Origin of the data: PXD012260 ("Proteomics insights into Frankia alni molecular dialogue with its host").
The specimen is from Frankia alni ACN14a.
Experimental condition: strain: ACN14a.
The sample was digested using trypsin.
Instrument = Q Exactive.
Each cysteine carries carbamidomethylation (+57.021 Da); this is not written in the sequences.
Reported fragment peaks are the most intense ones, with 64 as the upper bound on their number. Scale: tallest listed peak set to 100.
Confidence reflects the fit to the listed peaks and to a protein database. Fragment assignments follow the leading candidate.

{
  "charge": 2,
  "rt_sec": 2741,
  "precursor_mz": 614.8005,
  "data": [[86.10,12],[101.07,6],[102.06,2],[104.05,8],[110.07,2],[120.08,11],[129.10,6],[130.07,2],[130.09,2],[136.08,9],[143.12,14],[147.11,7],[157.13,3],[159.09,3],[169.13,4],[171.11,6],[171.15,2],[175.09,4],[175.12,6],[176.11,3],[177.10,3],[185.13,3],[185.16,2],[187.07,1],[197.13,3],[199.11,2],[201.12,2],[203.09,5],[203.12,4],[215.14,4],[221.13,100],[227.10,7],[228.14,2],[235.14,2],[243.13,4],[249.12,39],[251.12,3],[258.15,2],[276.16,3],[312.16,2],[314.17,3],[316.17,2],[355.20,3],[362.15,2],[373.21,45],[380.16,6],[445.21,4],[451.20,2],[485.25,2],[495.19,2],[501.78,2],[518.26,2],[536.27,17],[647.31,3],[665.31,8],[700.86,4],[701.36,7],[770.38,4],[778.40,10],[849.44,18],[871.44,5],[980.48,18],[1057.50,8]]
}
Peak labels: 147.11: y1, 276.16: y2, 373.21: y3, 536.27: y4, 665.31: y5, 778.40: y6, 849.44: y7, 980.48: y8, 249.12: b2, 380.16: b3, 451.20: b4, 129.10: y1-H2O, 130.09: y1-NH3, 258.15: y2-H2O, 355.20: y3-H2O, 518.26: y4-H2O, 647.31: y5-H2O, 362.15: b3-H2O, 221.13: a2, 157.13: int(AI-CO), 175.09: int(MA-CO), 185.13: int(AI), 199.11: int(PE-CO), 203.09: int(MA), 215.14: int(IE-CO), 227.10: int(PE), 243.13: int(IE), 314.17: int(AIE), 316.17: int(MAI), 445.21: int(MAIE), 86.10: imm L/I, 102.06: imm E, 104.05: imm M, 120.08: imm F, 136.08: imm Y
Sequence: TFMAIEYPEK
How sure: firm
Chemical formula: C57H85N11O17S; Calculated monoisotopic mass: 1227.5846 Da; Mass error: +1.5 ppm; Share of listed intensity explained: 78%; Bonds covered: 8 of 9; Protein: Membrane protein (FRAAL4467, Q0RHC0); Position in protein: 124-133; Organism: Frankia alni
Probable second peptide in the scan: AVGETGLDYFR/2 at m/z 614.30, with 171.11: b2, 175.12: y1, 228.14: b3, 485.25: y3, 770.38: y6, 871.44: y7, 1057.50: y9